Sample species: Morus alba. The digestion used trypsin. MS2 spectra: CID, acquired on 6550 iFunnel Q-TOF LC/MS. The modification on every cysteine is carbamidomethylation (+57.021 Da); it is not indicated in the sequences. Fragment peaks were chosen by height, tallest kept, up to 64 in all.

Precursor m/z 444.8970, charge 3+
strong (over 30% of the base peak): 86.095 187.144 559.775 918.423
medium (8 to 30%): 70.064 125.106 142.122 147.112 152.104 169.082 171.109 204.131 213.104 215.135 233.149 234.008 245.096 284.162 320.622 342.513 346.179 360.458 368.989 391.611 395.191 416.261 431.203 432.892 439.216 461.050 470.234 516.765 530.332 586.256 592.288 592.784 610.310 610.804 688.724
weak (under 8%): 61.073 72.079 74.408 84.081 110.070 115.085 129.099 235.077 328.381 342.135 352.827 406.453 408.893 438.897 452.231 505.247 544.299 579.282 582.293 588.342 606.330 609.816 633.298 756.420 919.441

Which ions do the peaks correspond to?
| m/z | ion |
|---|---|
| 84.081 | imm K-NH3 |
| 86.095 | imm L/I |
| 110.070 | imm H |
| 147.112 | y1 |
| 187.144 | a2 |
| 204.131 | y2 |
| 215.135 | b2 |
| 284.162 | b3-H2O |
| 431.203 | y7^2 |
| 438.897 | parent-H2O^3 |
| 439.216 | parent-NH3^3 |
| 452.231 | y4-H2O |
| 470.234 | y4 |
| 559.775 | y10^2 |
| 610.310 | y11^2 |
| 633.298 | y5 |
| 918.423 | y8 |

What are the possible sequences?
LTSLGDLYHEGK
Confidence in the match: confident

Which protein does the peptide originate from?
Splicing factor 3B subunit 2 (L484_012118, W9RNM3, Morus notabilis), residues 287 to 298.

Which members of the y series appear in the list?
y1, y2, y4, y5, y7, y8, y10 and y11.